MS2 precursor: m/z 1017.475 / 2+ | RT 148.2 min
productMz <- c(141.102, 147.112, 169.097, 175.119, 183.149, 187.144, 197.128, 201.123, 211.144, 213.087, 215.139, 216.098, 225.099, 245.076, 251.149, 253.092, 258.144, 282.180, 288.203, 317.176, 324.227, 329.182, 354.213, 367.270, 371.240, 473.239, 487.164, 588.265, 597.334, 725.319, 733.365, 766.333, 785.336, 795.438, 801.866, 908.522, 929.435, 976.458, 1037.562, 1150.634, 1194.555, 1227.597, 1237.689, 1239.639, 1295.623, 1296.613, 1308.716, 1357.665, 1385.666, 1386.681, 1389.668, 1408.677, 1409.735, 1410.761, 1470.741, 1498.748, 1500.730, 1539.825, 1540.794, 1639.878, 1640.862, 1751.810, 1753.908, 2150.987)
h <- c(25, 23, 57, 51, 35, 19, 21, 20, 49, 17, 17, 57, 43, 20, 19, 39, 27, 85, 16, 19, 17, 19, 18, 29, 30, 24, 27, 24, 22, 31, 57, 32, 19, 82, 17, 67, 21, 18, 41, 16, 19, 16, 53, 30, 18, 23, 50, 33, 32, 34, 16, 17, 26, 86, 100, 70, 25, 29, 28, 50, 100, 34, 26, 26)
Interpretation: HSWTDLTSMLEPYPSGGR
Probability: 0.60
Lower-ranked matches: none
Neutral mass: 2032.935 Da
Annotated peaks: 175.119 -> y1+, 225.099 -> b2+, 473.239 -> y5+, 733.365 -> y7+, 1389.668 -> y13-H2O+
Looks chimeric with: SQLEAERDNLASALHDAEEALHDM(ox)DQK (3+), giving 147.112 -> y1+, 216.098 -> b2+, 329.182 -> b3+, 929.435 -> b8+, 1227.597 -> b11+, 1385.666 -> b13+, 1498.748 -> b14+, 2150.987 -> b20+

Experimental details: The sample analysed here came from Schistosoma mansoni. Conditions of this sample: material: male head; time: adult, 45 days after mouse infection; sex: male. Digestion of the proteins employed trypsin.